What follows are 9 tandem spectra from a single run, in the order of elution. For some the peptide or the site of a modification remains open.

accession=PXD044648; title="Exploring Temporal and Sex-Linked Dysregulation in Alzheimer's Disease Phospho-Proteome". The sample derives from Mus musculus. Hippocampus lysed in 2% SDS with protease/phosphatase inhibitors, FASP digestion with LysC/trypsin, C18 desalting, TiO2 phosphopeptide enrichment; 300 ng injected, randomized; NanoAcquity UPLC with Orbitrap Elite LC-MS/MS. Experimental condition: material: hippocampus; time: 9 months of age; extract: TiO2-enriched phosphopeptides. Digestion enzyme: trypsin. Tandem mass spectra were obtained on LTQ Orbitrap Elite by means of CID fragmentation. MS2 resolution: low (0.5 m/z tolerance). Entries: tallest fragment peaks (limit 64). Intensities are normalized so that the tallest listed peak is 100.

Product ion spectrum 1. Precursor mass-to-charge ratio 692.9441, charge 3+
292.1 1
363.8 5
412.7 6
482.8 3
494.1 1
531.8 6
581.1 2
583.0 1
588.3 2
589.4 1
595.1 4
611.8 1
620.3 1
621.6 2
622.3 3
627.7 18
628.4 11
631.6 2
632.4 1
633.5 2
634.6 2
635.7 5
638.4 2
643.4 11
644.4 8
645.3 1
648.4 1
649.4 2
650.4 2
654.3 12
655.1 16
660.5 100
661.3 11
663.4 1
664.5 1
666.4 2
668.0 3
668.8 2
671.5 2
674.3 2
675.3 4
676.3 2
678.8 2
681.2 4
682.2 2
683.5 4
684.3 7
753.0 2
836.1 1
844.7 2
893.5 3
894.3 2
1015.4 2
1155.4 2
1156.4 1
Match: YKNS[Phospho]LETVGT[Phospho]PDS[Phospho]GRGR (strong, 95%)
Order not shown by the fragments: Y1-K2, N3-V8, G9-T10, P11-R17
Peak assignments: 412.7 y_7(2+) | 531.8 y_9(2+) | 893.5 y_15(2+) | 627.7 b_10(2+) | 363.8 y_7-98(2+) | 482.8 y_9-98(2+) | 1155.4 b_10-98 | 684.3 b_12-98(2+) | 660.5 precursor-98(3+) | 1156.4 b_10-98 M+1

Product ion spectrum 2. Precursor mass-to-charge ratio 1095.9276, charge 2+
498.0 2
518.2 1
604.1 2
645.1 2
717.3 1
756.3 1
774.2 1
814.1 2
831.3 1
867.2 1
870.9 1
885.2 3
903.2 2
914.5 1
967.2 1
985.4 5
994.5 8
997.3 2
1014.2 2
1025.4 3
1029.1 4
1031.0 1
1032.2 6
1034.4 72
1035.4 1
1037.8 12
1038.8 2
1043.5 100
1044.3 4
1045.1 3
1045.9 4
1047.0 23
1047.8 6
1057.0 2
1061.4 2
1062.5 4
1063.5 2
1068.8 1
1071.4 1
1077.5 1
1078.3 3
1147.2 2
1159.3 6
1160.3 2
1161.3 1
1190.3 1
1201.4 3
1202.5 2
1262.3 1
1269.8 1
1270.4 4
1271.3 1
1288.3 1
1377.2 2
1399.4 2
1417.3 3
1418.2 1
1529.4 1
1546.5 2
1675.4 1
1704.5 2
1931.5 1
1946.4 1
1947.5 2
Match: no peptide assigned

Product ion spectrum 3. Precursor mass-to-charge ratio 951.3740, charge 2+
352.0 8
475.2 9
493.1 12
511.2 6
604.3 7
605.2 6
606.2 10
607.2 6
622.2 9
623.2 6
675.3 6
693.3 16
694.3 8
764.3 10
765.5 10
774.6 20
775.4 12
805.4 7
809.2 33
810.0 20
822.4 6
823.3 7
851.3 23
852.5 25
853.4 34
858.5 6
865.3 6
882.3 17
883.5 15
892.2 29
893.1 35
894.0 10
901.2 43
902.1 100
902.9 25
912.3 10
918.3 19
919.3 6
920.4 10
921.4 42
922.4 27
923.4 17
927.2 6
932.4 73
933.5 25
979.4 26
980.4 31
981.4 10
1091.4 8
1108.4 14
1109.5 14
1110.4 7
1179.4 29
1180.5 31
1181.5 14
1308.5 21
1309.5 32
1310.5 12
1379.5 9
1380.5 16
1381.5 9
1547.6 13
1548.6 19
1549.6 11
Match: TKKDDSHS[Phospho]AEDSEDEK as its M+1 isotope (very weak, 25%); alternatively TKKDDS[Phospho]HSAEDSEDEK as its M+1 isotope (very weak, 25%); alternatively T[Phospho]KKDDSHSAEDSEDEK as its M+1 isotope (very weak, 15%)
The doubt is over which residue is modified.
Peak assignments, taking the likeliest candidate: 851.3 y_7 | 675.3 b_6 | 979.4 b_8 | 1179.4 b_10 | 764.3 b_14-98(2+) | 902.1 precursor-98(2+)

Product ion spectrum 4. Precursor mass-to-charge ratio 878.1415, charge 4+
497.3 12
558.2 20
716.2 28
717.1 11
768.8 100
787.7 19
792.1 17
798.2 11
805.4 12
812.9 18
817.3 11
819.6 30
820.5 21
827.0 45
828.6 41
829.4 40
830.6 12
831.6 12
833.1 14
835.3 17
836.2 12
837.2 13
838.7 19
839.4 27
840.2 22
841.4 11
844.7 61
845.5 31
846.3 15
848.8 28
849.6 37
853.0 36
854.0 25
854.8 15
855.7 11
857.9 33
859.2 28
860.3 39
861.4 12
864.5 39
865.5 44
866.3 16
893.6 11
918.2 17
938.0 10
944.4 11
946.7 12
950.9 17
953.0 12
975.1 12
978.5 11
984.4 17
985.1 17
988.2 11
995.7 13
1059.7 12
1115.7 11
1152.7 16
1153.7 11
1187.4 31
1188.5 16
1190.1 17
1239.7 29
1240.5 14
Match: REESPMDVDQPS[Phospho]PSAQDTQSIVISDGTPQGEK as its M+1 isotope (moderate, 65%); alternatively REESPMDVDQPSPS[Phospho]AQDTQSIVISDGTPQGEK as its M+1 isotope (very weak, 10%); alternatively REESPMDVDQPSPSAQDTQS[Phospho]IVISDGTPQGEK as its M+1 isotope (very weak, 10%)
The doubt is over which residue is modified.
Peak assignments, taking the likeliest candidate: 558.2 y_5 | 716.2 y_7 | 944.4 b_8 | 1187.4 b_10 | 1190.1 b_21(2+) | 1239.7 b_22(2+) | 918.2 y_9 or b_16(2+) | 853.0 precursor-98(4+) | 717.1 y_7 M+1 | 1188.5 b_10 M+1

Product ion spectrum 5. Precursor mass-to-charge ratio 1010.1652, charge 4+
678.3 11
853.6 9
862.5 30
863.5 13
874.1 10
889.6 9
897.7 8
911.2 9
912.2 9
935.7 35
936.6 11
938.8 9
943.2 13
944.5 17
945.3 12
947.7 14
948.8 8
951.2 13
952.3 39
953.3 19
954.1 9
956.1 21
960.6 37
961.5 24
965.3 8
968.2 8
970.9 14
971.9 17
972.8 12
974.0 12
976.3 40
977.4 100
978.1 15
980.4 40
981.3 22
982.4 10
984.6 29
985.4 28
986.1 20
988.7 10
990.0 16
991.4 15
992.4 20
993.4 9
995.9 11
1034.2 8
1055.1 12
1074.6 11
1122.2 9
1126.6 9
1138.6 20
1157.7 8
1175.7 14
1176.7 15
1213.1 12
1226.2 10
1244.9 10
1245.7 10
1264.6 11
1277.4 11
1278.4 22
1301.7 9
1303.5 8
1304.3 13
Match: AASGITNQMSIDELS[Phospho]PC[Carbamidomethyl]EEEAPSSPAEDEHNQNGNLD as its M+1 isotope (weak, 55%)
Peak assignments: 911.2 y_8 | 862.5 y_16(2+) | 1303.5 y_23(2+) | 1074.6 b_11 | 1122.2 b_20(2+)

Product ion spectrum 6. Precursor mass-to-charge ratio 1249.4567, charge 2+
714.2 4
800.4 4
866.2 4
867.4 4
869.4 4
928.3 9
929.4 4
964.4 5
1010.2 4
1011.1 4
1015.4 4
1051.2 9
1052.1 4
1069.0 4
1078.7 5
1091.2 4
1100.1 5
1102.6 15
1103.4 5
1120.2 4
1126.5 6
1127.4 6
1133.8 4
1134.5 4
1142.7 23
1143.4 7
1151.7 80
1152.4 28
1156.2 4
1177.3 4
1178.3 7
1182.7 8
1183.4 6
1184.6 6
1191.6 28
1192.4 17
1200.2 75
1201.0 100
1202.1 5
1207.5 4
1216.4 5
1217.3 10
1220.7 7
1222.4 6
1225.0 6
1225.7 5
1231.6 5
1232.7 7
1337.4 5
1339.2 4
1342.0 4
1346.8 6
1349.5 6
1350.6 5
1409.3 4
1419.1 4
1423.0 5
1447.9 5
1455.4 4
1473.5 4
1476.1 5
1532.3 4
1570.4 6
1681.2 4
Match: VAELEEEQSQGS[Phospho]S[Phospho]SYS[Phospho]DWVK (very weak, 25%); alternatively VAELEEEQSQGS[Phospho]SS[Phospho]YS[Phospho]DWVK (very weak, 10%); alternatively VAELEEEQS[Phospho]QGS[Phospho]SSYS[Phospho]DWVK (very weak, 10%); alternatively VAELEEEQSQGS[Phospho]S[Phospho]S[Phospho]YSDWVK (very weak, 10%)
The doubt is over which residue is modified.
Peak assignments, taking the likeliest candidate: 714.2 y_5 | 964.4 y_7 | 1570.4 y_12 | 800.4 b_7 | 928.3 b_8 | 1015.4 b_9 | 1143.4 b_10 | 866.2 y_7-98 | 1337.4 y_10-18 | 1051.2 y_17-98(2+) | 1126.5 b_10-17 | 1182.7 b_11-18 | 1349.5 b_12-18 | 929.4 b_8 M+1 | 1350.6 b_12-18 M+1

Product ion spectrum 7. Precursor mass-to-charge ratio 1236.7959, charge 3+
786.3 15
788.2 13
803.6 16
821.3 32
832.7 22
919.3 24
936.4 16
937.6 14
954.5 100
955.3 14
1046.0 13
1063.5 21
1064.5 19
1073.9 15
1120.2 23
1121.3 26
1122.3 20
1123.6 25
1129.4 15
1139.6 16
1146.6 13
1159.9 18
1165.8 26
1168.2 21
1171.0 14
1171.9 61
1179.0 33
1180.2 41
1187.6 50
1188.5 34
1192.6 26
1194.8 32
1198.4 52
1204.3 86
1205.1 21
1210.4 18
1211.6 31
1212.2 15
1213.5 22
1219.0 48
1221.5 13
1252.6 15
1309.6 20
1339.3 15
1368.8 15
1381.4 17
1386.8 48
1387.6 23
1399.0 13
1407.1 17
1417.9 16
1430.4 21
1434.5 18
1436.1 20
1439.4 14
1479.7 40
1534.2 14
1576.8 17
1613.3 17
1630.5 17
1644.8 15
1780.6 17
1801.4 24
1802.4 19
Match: GQTYATEWS[Phospho]DDES[Phospho]GNPFGGNEAN[Deamidated]GGANPFEDDAK (weak, 50%); alternatively GQTYATEWS[Phospho]DDES[Phospho]GNPFGGNEANGGAN[Deamidated]PFEDDAK (very weak, 30%); alternatively GQTYATEWS[Phospho]DDES[Phospho]GNPFGGN[Deamidated]EANGGANPFEDDAK (very weak, 5%)
Peak assignments, taking the likeliest candidate: 821.3 y_7 | 1120.2 y_11 | 832.7 y_17(2+) | 954.5 y_19(2+) | 1123.6 y_22(2+) | 1187.6 y_23(2+) | 1386.8 y_26(2+) | 1479.7 y_27(2+) | 1219.0 b_10 | 1801.4 b_15 | 1387.6 b_26(2+) | 1430.4 y_27-98(2+) | 919.3 b_8-18 | 1121.3 b_10-98 | 1613.3 b_13-17 | 1630.5 b_13 or y_30(2+) | 1204.3 precursor-98(3+) | 1122.3 b_10-98 M+1 | 1802.4 b_15 M+1

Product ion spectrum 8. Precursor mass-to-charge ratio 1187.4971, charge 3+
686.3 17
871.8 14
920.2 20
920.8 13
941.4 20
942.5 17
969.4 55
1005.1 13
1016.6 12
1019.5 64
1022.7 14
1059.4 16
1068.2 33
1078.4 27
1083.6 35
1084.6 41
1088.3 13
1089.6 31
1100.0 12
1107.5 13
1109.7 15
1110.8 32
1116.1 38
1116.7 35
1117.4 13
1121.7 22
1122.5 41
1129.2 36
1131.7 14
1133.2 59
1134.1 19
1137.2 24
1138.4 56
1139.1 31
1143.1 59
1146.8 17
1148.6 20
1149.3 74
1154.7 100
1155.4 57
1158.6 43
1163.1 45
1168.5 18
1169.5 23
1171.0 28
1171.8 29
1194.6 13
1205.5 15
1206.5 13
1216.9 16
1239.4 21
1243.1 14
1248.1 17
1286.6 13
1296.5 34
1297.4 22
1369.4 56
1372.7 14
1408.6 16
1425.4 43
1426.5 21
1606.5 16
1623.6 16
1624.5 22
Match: RDTSS[Phospho]NDINGGVEPTPSTVS[Phospho]T[Phospho]PS[Phospho]PSADLLGLR (very weak, 15%); alternatively RDTS[Phospho]SNDINGGVEPTPSTVS[Phospho]T[Phospho]PS[Phospho]PSADLLGLR (very weak, 15%); alternatively RDT[Phospho]SSNDINGGVEPTPS[Phospho]TVST[Phospho]PS[Phospho]PSADLLGLR (very weak, 10%); alternatively RDT[Phospho]SSNDINGGVEPTPSTVS[Phospho]T[Phospho]PS[Phospho]PSADLLGLR (very weak, 10%)
The doubt is over which residue is modified.
Peak assignments, taking the likeliest candidate: 686.3 y_6 | 941.4 y_9 | 1205.5 y_11 | 1068.2 y_19(2+) | 1133.2 y_20(2+) | 1239.4 y_23(2+) | 1083.6 b_9 | 1425.4 b_13 | 1623.6 b_15 | 1088.3 b_20(2+) | 1107.5 y_11-98 | 1408.6 b_13-17 | 920.8 y_16(2+) or y_17-98(2+) | 969.4 b_8 or y_17(2+) | 1019.5 y_19-98(2+) or y_18(2+) | 1169.5 b_21-18(2+) or a_11 | 1296.5 b_12 or y_24(2+) | 1154.7 precursor-98(3+) | 1206.5 y_11 M+1 | 1426.5 b_13 M+1

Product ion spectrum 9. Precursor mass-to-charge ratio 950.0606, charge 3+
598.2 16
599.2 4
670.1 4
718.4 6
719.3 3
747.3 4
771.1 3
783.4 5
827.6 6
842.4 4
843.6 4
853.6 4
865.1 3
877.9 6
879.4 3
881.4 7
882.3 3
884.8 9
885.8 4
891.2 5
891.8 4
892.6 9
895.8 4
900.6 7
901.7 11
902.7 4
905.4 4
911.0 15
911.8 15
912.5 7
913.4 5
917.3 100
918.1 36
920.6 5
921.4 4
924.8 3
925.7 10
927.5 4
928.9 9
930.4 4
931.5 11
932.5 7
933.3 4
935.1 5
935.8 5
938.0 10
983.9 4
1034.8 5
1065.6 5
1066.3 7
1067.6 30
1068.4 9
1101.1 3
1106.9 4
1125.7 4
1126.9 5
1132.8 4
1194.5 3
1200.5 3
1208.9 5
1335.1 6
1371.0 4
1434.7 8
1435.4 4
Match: S[Phospho]STLS[Phospho]PTDFDSLEIQGQYSDINNR as its M+1 isotope (very weak, 20%); alternatively SST[Phospho]LS[Phospho]PTDFDSLEIQGQYSDINN[Deamidated]R (very weak, 10%); alternatively SST[Phospho]LS[Phospho]PTDFDSLEIQGQYSDIN[Deamidated]NR (very weak, 10%); alternatively SS[Phospho]TLS[Phospho]PTDFDSLEIQGQYSDINNR as its M+1 isotope (very weak, 10%)
Peak assignments, taking the likeliest candidate: 718.4 y_6 | 881.4 y_7 | 1194.5 y_10 | 598.2 y_10(2+) | 1200.5 b_11-98 | 842.4 b_15-98(2+) | 911.0 b_16-18(2+) | 917.3 precursor-98(3+) | 719.3 y_6 M+1 | 882.3 y_7 M+1